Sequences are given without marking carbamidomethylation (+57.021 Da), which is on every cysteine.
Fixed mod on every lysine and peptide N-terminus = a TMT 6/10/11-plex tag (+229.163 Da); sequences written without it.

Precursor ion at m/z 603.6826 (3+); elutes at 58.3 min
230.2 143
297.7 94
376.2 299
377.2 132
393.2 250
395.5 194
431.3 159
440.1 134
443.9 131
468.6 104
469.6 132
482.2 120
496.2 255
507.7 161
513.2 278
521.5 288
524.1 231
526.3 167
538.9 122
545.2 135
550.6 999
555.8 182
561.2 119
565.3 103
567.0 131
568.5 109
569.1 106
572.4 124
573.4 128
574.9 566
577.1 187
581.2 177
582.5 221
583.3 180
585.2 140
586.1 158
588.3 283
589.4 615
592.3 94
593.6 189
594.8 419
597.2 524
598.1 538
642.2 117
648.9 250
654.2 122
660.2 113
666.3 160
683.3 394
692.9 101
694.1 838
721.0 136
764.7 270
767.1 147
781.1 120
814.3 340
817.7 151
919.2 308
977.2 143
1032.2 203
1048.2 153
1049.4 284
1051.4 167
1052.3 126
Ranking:
1. IHNLTAYLQTLHR (confidence 95%)
PTMs: only the fixed ones
Molecular formula: C79[13C]4H134N23[15N]O21
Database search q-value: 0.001
Protein: Vacuolar protein sorting-associated protein 11 homolog (Vps11, Q91W86)
Residues: 433-445
Species: Mus musculus
Neutral mass: 1808.026 Da
Order not shown by the fragments: I1-N3, L4-L8, L11-R13
Fragment assignments: [(526.3, "y4"), (654.2, "y5"), (297.7, "b3++"), (692.9, "b10++")]

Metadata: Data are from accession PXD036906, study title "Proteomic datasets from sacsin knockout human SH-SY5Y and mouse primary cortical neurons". Sampled organism(s): Mus musculus. Proteolytic enzyme: trypsin. MS2 fragmentation method: CID. Expect fragment mass errors of up to 0.5 m/z.